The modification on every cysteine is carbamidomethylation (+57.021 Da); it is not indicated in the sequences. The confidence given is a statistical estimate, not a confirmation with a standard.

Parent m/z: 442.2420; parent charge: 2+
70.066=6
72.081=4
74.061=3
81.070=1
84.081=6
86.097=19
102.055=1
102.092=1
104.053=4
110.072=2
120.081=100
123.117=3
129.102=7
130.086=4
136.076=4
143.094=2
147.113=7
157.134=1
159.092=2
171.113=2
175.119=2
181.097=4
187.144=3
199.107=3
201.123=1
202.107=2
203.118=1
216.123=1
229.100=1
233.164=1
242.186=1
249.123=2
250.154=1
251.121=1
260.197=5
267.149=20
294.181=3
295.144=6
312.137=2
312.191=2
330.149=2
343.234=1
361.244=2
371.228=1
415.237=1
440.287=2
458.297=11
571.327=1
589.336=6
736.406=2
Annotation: 147.11 y1, 260.20 y2, 361.24 y3, 458.30 y4, 589.34 y5, 736.41 y6, 295.14 b2, 129.10 y1-H2O, 130.09 y1-NH3, 242.19 y2-H2O, 343.23 y3-H2O, 440.29 y4-H2O, 571.33 y5-H2O, 267.15 a2, 171.11 internal-PT-CO, 181.10 internal-PT-H2O, 199.11 internal-PT, 229.10 internal-MP, 294.18 internal-PTL-H2O, 312.14 internal-MPT-H2O, 312.19 internal-PTL, 330.15 internal-MPT, 70.07 imm(P), 74.06 imm(T), 84.08 imm(K-NH3), 86.10 imm(L/I), 104.05 imm(M), 120.08 imm(F)
Proposed peptide: FFMPTLK
Estimated probability: 99%
Modifications: none
Precursor mass error: +2.4 ppm
Bonds covered: 6 of 6
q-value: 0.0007

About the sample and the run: Protease: trypsin. Note that the data were acquired on Q Exactive with HCD fragmentation.